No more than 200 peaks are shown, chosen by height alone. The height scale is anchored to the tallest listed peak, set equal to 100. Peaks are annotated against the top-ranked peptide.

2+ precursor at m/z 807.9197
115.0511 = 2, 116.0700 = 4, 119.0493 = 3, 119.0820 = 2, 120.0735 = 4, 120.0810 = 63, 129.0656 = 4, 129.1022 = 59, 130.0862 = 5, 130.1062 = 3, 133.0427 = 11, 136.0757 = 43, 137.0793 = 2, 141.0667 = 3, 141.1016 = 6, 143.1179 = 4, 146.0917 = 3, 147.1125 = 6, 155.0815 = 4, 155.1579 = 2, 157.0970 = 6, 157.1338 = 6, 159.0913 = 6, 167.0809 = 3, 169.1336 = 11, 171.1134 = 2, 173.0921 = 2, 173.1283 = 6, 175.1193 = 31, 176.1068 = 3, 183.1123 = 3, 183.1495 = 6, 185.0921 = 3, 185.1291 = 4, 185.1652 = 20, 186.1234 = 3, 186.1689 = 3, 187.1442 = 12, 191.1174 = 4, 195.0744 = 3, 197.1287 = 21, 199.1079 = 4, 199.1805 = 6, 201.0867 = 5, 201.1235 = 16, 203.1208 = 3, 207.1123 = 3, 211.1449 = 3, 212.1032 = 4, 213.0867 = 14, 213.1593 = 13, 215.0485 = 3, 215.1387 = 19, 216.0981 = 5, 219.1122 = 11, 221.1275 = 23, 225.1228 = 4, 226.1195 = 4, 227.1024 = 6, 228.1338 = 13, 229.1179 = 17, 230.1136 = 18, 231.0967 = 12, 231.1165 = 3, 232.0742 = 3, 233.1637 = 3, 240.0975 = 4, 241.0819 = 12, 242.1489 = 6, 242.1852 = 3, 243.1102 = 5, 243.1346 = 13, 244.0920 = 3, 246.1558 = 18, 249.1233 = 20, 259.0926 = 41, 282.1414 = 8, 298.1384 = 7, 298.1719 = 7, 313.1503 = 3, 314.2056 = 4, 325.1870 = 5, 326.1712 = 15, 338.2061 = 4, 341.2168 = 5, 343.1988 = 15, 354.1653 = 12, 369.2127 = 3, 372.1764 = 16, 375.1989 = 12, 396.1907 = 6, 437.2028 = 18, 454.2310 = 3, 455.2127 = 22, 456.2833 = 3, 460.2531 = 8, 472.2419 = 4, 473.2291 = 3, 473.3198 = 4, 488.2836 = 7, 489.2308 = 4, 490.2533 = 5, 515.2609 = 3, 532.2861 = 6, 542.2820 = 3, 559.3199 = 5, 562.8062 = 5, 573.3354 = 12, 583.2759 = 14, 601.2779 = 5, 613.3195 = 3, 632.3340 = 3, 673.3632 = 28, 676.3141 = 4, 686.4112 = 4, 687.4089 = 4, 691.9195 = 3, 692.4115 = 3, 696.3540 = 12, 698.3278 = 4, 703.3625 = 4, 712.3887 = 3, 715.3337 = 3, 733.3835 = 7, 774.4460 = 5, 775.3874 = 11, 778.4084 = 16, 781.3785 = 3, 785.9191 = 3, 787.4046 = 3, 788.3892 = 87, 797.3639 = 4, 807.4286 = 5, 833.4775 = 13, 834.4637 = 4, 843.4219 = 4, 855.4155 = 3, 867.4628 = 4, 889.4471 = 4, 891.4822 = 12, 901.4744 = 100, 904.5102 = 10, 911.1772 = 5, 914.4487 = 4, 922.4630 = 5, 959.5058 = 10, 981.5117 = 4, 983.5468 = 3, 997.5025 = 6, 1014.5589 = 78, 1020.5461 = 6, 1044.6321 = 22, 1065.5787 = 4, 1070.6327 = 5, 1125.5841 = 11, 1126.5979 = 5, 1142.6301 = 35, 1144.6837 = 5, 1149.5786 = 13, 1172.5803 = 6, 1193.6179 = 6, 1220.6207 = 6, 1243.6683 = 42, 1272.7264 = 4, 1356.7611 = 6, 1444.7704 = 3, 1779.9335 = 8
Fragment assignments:
y8+: 901.4744
y7+: 788.3892
y9+: 1014.5589
y11+: 1243.6683
b2+: 259.0926
y1+: 175.1193
y6+: 673.3632
b4-H2O+: 455.2127
internal LT-H2O: 197.1287
internal LT: 215.1387
y2+: 246.1558
internal TQ: 230.1136
internal ID: 229.1179
internal ID-CO: 201.1235
b3+: 372.1764
internal LTQ: 343.1988
b5-H2O+: 583.2759
internal EL: 243.1346
internal LT-CO: 187.1442
a2+: 231.0967
b3-H2O+: 354.1653
y3+: 375.1989
b6-H2O+: 696.3540
b2-H2O+: 241.0819
y10-NH3+: 1125.5841
y4+: 488.2836
y12+: 1356.7611
internal QL: 242.1489
internal AL-CO: 157.1338
internal EA: 201.0867
b5+: 601.2779
internal LTQ-H2O: 325.1870
y5+: 559.3199
y10-H2O++: 562.8062
internal TQ-H2O: 212.1032
internal EL-H2O: 225.1228
internal AL: 185.1291
internal ELTQ: 472.2419
b4+: 473.2291
internal LTQL: 456.2833
internal TQ isotope: 231.1165
internal EA-CO: 173.0921
Interpretation: EELTQLIDNALEAR (99%)
Modifications: none | Chemical formula: C68H115N19O26 | Calculated mass: 1613.8261 Da | Error: -0.8 ppm | Bonds covered: 12 of 13 | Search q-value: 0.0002 | Taxon: Nematostella vectensis | Residues whose order the peaks leave open: none

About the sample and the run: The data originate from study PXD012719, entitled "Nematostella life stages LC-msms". The sample material stems from Nematostella vectensis. Digestion: trypsin. Data were collected on Q Exactive. Multiply charged fragments may be listed at their singly charged m/z, since the data were charge-deconvoluted.